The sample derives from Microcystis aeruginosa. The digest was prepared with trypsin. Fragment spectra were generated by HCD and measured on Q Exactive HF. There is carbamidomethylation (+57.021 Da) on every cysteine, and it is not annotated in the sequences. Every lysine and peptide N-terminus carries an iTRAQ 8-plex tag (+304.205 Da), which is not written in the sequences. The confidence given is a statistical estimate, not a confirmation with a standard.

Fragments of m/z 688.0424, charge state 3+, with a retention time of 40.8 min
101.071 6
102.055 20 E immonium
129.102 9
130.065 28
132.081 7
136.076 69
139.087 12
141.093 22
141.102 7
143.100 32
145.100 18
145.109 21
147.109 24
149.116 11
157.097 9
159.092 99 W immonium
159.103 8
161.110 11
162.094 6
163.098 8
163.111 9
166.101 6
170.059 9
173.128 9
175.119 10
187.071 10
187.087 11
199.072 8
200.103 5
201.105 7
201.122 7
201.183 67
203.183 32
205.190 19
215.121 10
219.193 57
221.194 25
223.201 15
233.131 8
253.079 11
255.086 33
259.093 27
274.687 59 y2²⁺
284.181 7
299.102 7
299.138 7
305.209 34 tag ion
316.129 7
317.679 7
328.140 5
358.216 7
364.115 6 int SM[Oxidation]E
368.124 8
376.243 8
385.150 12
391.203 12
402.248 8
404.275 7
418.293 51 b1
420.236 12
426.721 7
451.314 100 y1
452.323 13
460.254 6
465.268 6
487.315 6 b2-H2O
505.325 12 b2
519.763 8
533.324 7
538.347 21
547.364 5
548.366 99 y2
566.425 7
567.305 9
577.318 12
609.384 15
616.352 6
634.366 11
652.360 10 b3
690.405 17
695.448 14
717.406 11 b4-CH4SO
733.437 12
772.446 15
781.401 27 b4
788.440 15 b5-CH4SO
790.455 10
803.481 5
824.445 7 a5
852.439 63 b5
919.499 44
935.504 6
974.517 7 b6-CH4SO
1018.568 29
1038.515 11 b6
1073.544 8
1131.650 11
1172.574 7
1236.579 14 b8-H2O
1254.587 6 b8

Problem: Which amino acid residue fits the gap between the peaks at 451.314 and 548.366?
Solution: A gap of 97.052 fits proline (P), residue mass 97.053.

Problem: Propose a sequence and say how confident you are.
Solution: LSM[Oxidation]EAWESIFPK
Assignment confidence: 0.99